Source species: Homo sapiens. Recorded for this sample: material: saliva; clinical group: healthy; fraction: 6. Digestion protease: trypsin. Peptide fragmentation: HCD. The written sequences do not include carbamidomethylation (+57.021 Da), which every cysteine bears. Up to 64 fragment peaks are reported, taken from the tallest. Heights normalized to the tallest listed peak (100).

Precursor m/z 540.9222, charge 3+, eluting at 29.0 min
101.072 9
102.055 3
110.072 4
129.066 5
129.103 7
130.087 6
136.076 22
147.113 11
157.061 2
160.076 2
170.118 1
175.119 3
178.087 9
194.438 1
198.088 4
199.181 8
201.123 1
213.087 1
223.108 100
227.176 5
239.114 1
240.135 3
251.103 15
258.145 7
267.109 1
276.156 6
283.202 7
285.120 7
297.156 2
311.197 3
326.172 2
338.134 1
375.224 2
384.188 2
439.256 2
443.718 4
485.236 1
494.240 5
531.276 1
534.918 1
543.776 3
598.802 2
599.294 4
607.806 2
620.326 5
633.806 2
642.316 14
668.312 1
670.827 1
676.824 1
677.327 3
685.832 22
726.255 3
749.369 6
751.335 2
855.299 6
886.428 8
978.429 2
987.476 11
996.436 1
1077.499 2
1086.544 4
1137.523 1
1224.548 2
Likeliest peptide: SYSSQVLFDWMTR isolated at M+1
Probability: 0.45
Other contenders: another sequence or form, 0.55
Labelled peaks:
| m/z | ion |
|---|---|
| 101.072 | imm. Q |
| 136.076 | imm. Y |
| 175.119 | y1 |
| 223.108 | a2 |
| 251.103 | b2 |
| 338.134 | b3 |
| 534.918 | parent-NH3+++ |
| 676.824 | y11-NH3++ |
| 677.327 | y11-NH3++ isotope |